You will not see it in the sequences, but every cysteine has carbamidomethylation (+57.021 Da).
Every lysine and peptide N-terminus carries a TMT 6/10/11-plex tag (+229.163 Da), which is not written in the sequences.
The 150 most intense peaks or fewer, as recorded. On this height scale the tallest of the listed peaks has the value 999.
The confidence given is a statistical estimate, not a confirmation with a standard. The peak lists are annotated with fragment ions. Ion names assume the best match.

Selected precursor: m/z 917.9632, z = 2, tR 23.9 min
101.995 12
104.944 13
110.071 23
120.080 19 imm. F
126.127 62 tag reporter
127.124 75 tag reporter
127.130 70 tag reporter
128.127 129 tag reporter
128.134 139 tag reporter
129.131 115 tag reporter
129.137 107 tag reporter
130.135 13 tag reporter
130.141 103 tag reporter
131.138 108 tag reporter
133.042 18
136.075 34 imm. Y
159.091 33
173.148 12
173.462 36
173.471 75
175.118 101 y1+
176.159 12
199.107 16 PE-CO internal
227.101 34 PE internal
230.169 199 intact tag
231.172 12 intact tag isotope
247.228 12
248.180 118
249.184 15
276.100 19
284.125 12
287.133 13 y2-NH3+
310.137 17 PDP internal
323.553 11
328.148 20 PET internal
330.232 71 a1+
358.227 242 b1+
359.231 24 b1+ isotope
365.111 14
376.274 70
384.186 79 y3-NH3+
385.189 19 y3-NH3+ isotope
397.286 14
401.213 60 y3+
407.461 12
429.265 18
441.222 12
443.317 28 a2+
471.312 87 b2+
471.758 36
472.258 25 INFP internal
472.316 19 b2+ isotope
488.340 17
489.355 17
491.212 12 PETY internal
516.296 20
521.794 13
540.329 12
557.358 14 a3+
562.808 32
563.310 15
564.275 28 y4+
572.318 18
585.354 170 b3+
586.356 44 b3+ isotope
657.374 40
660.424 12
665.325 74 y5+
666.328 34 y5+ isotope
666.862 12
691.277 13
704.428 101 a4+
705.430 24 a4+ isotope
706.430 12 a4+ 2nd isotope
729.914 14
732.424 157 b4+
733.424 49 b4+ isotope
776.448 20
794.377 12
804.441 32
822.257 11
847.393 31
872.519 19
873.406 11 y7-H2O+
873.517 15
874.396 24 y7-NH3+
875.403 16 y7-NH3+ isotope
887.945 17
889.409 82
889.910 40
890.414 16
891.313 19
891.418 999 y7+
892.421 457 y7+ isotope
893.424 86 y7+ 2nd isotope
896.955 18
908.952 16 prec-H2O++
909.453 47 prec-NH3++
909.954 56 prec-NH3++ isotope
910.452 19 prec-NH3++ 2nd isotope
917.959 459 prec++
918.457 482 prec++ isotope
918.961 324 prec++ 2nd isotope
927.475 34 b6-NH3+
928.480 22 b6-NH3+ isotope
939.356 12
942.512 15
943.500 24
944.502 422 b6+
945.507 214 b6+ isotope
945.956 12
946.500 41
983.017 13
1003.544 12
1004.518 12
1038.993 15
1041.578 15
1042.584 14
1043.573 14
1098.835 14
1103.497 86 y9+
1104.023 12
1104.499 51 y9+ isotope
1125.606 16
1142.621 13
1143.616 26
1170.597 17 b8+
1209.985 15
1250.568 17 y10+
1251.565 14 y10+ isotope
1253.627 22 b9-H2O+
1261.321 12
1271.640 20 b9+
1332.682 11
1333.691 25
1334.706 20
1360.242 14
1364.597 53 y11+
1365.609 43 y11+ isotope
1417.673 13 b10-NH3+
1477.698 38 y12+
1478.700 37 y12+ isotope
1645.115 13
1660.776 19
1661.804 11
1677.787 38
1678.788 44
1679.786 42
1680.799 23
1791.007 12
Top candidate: QINFPDPETYPER
Posterior probability: 99%
Runners-up: none close
Matched intensity: 80%
Backbone bonds with an ion: 9 of 12
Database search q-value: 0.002
Observed mass: 1833.912 Da
Order taken from the database: P5-D6, P7-E8, P11-E12

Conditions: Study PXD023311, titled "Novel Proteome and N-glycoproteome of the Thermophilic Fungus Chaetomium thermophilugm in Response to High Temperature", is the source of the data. The specimen is from Thermochaetoides thermophila. The sample: strain: CGMCC 3.17990; material: mycelium; medium: CCM medium; time: 3 days growth; temperature: 30, 50 and 55 °C mixed in one TMT set; fraction: 9. Protease: trypsin. MS/MS on Q Exactive Plus, fragmentation by HCD.